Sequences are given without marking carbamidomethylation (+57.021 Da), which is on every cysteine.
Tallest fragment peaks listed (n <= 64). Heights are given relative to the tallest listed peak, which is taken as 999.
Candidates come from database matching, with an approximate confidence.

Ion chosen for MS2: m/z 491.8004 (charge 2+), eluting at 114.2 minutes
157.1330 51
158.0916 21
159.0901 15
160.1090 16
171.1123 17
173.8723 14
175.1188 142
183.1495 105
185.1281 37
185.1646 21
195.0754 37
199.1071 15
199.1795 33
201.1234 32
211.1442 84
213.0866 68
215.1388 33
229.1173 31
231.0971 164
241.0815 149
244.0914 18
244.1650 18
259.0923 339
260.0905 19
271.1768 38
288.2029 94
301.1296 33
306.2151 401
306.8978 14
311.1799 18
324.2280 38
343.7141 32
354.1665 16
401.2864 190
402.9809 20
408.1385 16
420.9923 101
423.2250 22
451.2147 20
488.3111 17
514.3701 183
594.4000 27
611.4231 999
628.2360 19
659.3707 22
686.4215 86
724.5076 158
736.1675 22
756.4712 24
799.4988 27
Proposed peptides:
- EELPLILR, 99%
Mods: none
Molecular formula: C45H79N11O13
Precursor error: +0.4 ppm
Matched intensity: 77%
Backbone bonds with an ion: 6 of 7
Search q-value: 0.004
Precursor neutral mass: 981.586 Da
Stretches of unproven order: none
Fragment matches:
y1-NH3: 158.0916
y1: 175.1188
int. LP-CO: 183.1495
int. LP: 211.1442
a2: 231.0971
b2-H2O: 241.0815
b2: 259.0923
y2-NH3: 271.1768
y2: 288.2029
y5(2+): 306.2151
int. LPL: 324.2280
b3-H2O: 354.1665
y3: 401.2864
b4-H2O: 451.2147
y4: 514.3701
y5-NH3: 594.4000
y5: 611.4231
y6: 724.5076

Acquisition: This sample is of Aquifex aeolicus origin. The proteins underwent trypsin digestion. Precursors were fragmented using HCD; instrument: Q Exactive.